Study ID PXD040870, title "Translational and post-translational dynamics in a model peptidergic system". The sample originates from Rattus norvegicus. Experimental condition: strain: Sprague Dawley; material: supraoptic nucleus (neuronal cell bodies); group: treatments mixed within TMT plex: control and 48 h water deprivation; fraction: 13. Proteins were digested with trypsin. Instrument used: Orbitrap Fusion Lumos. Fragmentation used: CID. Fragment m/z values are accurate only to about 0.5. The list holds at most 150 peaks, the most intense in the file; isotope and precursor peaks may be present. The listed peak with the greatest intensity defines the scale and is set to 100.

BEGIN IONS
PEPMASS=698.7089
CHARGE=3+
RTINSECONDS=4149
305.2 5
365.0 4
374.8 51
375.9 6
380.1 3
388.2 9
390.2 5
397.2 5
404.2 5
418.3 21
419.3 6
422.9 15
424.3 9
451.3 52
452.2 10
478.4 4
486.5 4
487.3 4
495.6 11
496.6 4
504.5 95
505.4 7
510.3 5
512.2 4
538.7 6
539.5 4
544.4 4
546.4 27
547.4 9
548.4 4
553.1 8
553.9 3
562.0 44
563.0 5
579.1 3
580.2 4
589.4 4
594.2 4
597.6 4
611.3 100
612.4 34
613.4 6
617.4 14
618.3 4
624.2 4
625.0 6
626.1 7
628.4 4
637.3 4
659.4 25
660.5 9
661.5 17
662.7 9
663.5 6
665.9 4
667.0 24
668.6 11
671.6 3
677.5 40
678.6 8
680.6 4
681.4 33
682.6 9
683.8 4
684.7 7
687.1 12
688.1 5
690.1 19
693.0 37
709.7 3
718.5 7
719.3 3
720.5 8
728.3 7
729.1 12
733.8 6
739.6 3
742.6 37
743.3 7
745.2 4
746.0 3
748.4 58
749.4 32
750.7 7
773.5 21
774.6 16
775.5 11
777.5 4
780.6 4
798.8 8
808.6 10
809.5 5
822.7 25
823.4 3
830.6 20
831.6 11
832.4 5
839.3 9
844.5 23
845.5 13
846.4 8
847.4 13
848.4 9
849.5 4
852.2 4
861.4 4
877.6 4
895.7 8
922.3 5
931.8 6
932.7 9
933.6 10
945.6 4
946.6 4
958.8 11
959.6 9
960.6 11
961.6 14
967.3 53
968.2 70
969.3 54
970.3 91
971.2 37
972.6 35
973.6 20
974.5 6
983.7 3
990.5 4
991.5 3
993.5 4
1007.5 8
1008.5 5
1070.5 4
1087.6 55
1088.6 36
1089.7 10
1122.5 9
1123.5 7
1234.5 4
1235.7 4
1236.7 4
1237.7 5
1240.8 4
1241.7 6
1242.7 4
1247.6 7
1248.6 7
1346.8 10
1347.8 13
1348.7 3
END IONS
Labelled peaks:
451.3 → y1
611.3 → y2
748.4 → y3
847.4 → y4
424.3 → y4^2+
1007.5 → y5
504.5 → y5^2+
1122.5 → y6
562.0 → y6^2+
661.5 → y8^2+
839.3 → y11^2+
418.3 → b1
546.4 → b2
659.4 → b3
773.5 → b4
844.5 → b5
972.6 → b6
1087.6 → b7
1247.6 → b8
1346.8 → b9
742.6 → b10^2+
822.7 → b11^2+
990.5 → y5-NH3
374.8 → y3^2+ or y6^3+
693.0 → parent-H2O^3+
419.3 → b1 isotope
452.2 → y1 isotope
547.4 → b2 isotope
612.4 → y2 isotope
660.5 → b3 isotope
749.4 → y3 isotope
845.5 → b5 isotope
848.4 → y4 isotope
973.6 → b6 isotope
1008.5 → y5 isotope
1088.6 → b7 isotope
1123.5 → y6 isotope
1248.6 → b8 isotope
Likeliest peptide: (tmtpro)-LQINAQN(deam)C(cam)VHC(cam)K(tmtpro)
Posterior probability: 0.98
Modifications: a TMTpro tag on the N-terminus, deamidation on N7, carbamidomethylation on C8, carbamidomethylation on C11 and a TMTpro tag on K12
Intensity explained: 48%
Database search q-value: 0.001